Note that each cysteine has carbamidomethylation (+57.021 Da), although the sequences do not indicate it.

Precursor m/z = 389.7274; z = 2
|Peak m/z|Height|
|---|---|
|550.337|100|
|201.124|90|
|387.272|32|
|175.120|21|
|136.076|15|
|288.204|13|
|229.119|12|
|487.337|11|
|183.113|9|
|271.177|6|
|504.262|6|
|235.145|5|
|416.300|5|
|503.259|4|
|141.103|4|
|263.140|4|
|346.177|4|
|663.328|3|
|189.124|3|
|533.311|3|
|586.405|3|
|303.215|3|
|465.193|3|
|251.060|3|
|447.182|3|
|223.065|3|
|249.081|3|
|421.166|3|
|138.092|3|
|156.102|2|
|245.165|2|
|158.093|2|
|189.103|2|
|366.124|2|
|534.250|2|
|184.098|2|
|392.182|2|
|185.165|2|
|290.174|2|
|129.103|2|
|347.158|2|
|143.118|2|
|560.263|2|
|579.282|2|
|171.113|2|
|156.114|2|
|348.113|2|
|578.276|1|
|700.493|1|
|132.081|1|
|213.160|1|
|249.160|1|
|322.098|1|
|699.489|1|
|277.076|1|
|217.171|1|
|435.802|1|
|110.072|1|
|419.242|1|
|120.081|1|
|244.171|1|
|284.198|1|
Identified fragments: y_4 550.337; a_2 201.124; y_3 387.272; y_1 175.120; imm(Y) 136.076; y_2 288.204; b_2 229.119; y_2-NH3 271.177; int YV-CO 235.145; int YV 263.140; y_4-NH3 533.311; y_1-NH3 158.093; b_3 392.182; int VL-CO 185.165; int VL 213.160
Best hit: DLYVLR
Certainty: 0.80
Alternatives: anything else - 0.20

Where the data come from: The sample material stems from Homo sapiens. Digestion: trypsin. Method used for fragmentation: HCD.